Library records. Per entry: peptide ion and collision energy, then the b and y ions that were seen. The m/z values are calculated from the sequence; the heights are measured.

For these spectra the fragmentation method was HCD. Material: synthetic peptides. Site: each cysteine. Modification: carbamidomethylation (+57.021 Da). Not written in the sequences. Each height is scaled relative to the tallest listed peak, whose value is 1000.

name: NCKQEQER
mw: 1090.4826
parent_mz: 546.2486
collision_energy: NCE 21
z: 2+
MZ         norm. int. Ion
================================
175.12     300        y1+
275.08     880        b2+
403.18     240        b3+
409.21     360        y6++
432.22     280        y3+
489.23     890        y7++
531.23     190        b4+
561.26     500        y4+
660.28     100        b5+
689.32     1000       y5+
817.42     950        y6+
917.38     150        b7+

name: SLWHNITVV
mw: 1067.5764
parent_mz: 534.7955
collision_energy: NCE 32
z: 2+
MZ         norm. int. Ion
================================
118.09     923        y1+
201.12     577        b2+
217.15     769        y2+
376.20     77         b6++
387.20     38         b3+
426.72     308        b7++
476.26     58         b8++
524.26     461        b4+
638.30     904        b5+
751.39     1000       b6+
852.44     981        b7+
868.47     58         y7+
951.50     173        b8+

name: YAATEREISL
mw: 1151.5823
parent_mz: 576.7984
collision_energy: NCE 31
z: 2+
MZ         norm. int. Ion
================================
132.10     130        y1+
219.13     360        y2+
235.11     600        b2+
306.14     90         b3+
411.19     40         b7++
511.25     20         b9++
617.36     70         y5+
692.34     20         b6+
746.40     120        y6+
821.38     160        b7+
847.45     350        y7+
918.49     1000       y8+
934.46     290        b8+
989.53     340        y9+
1021.49    100        b9+